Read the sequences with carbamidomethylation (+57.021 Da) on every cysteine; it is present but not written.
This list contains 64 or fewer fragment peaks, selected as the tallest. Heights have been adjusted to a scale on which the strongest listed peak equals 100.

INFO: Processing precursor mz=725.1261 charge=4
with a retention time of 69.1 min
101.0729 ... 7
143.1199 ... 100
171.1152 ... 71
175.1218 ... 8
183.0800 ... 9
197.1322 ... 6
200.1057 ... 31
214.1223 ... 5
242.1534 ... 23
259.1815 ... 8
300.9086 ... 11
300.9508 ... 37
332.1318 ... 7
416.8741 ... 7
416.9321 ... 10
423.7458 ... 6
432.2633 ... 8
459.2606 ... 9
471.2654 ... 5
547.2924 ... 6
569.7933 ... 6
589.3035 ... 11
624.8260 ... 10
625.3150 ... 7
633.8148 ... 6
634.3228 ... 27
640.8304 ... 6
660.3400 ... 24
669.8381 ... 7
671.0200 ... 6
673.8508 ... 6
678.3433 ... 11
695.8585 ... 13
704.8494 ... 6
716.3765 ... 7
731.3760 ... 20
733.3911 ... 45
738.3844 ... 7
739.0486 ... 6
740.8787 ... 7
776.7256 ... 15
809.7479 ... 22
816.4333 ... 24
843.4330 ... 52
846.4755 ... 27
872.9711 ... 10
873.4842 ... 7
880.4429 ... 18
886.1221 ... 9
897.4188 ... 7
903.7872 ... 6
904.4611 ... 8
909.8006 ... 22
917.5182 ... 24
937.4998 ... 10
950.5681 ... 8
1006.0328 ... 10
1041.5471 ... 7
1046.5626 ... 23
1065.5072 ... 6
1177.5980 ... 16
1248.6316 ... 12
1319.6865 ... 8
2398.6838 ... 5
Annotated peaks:
* 175.1218 = y1
* 432.2633 = y3
* 547.2924 = y4
* 634.3228 = y5
* 733.3911 = y6
* 846.4755 = y7
* 423.7458 = y7^2
* 917.5182 = y8
* 459.2606 = y8^2
* 1046.5626 = y9
* 1177.5980 = y10
* 589.3035 = y10^2
* 1248.6316 = y11
* 624.8260 = y11^2
* 1319.6865 = y12
* 660.3400 = y12^2
* 695.8585 = y13^2
* 731.3760 = y14^2
* 816.4333 = y16^2
* 872.9711 = y17^2
* 937.4998 = y18^2
* 1006.0328 = y19^2
* 671.0200 = y19^3
* 1041.5471 = y20^2
* 738.3844 = y21^3
* 776.7256 = y22^3
* 809.7479 = y23^3
* 843.4330 = y24^3
* 886.1221 = y25^3
* 909.8006 = y26^3
* 171.1152 = b2
* 242.1534 = b3
* 471.2654 = b5
* 633.8148 = b12^2
* 716.3765 = y6-NH3
* 625.3150 = b12-NH3^2
* 143.1199 = a2
* 200.1057 = int AQ
* 214.1223 = int AAA
* 332.1318 = int AME
* 101.0729 = imm. Q
Sequence: GLAQTVDMAHEIGIAAAAMEAIVSDKER, almost certain, 99%
Theoretical neutral mass: 2896.4423 Da; Mass error: +11.4 ppm; Explained intensity: 79%; Bonds covered: 24 of 27; Observed mass: 2896.475 Da; Order not fixed by the main ion series: G1-L2, G13-I14, K26-E27

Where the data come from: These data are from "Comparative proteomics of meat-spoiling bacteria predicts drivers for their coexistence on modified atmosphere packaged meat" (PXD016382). Experimental condition: material: bacterial cells; medium: meat simulation medium; time: exponential growth phase. The sample was digested using trypsin. The fragmentation method was HCD, and the measurements were made on Q Exactive HF-X.